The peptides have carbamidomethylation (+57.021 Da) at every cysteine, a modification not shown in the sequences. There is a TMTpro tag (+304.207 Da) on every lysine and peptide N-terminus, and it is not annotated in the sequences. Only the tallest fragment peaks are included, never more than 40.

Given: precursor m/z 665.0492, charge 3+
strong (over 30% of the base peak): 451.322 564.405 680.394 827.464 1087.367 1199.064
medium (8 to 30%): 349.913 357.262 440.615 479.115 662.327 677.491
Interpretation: FIDFIDTCLIK, probability 0.99
Modifications: only the fixed ones
Chemical formula: C81[13C]14H151N15[15N]4O24S
Calculated monoisotopic mass: 1992.1251 Da
Precursor error: +0.3 ppm
Cleavages seen: 5 of 10
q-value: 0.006
Organism: Homo sapiens
Order not fixed by the main ion series: F1-D3, I5-C8
Interpreted peaks:
m/z 451.32: y1+
m/z 564.41: y2+
m/z 677.49: y3+
m/z 680.39: b3+
m/z 827.46: b4+

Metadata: organism=Homo sapiens. The sample: run type: fraction series; extract: whole proteome (no phospho-enrichment); tmt channels: vehicle (DMSO) or ALK inhibitor (AL1), monoculture or coculture with fibroblasts, 4 replicates each; fraction: 23. Cleavage enzyme: trypsin. Tandem mass spectra were obtained on Q Exactive.